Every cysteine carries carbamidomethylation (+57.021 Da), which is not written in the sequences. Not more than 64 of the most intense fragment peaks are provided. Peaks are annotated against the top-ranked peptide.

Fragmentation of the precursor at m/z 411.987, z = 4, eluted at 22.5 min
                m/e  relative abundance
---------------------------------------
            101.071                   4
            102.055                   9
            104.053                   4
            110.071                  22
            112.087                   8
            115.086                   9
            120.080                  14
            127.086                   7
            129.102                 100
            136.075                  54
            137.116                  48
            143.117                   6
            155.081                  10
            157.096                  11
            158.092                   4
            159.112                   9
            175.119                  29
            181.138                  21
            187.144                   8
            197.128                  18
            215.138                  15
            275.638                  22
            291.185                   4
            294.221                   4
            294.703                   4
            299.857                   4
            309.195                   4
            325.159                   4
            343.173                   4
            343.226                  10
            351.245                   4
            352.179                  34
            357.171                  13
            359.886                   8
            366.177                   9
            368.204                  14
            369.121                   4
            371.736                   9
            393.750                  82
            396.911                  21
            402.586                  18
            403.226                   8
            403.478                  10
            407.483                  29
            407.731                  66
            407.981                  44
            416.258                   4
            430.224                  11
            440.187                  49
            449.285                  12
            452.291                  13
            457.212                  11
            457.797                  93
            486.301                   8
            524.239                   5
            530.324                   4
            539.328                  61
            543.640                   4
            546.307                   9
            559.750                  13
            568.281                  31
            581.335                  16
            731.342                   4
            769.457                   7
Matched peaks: 175.119 = y1 +R, 416.258 = y3 +QI, 343.226 = y5++ +LR, 393.750 = y6++ +T, 457.797 = y7++ +K, 539.328 = y8++ +Y, 359.886 = y8+++, 402.586 = y9+++ +K, 325.159 = b3 +[Gln->pyro-Glu]-QGR, 440.187 = b4 +D, 568.281 = b5 +K, 731.342 = b6 +Y, 366.177 = b6++, 430.224 = b7++ +K, 158.092 = y1-NH3, 769.457 = y6-NH3, 449.285 = y7-NH3++, 530.324 = y8-H2O++, 275.638 = b5-H2O++, 357.171 = b6-H2O++, 407.483 = parent-H2O++++, 407.731 = parent-NH3++++, 187.144 = internal TL-CO, 197.128 = internal TL-H2O, 215.138 = internal TL, 101.071 = Imm-Q, 112.087 = Imm-R-NH3, 136.075 = Imm-Y, 407.981 = parent-NH3++++ 13C
Candidates: {"[Gln->pyro-Glu]-QGRDKYKTLRQIR": "99%"}
PTMs: cyclisation to pyroglutamate on the N-terminus; Molecular formula: C71H121N25O20; Theoretical neutral mass: 1643.9220 Da; Share of listed intensity explained: 60%; Cleavages seen: 8 of 12; Source protein: Ezrin (EZR, P15311); Location: 560-572; Species: Homo sapiens; Residues whose order the peaks leave open: Q1-R3, L9-R10, Q11-I12

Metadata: The biological material was derived from Homo sapiens. Conditions of this sample: material: cell lysate; method: SILAC, Q Exactive; silac pair: MCF-10A vs MCF-7. Protein digestion was performed with trypsin. Ion dissociation was performed by HCD.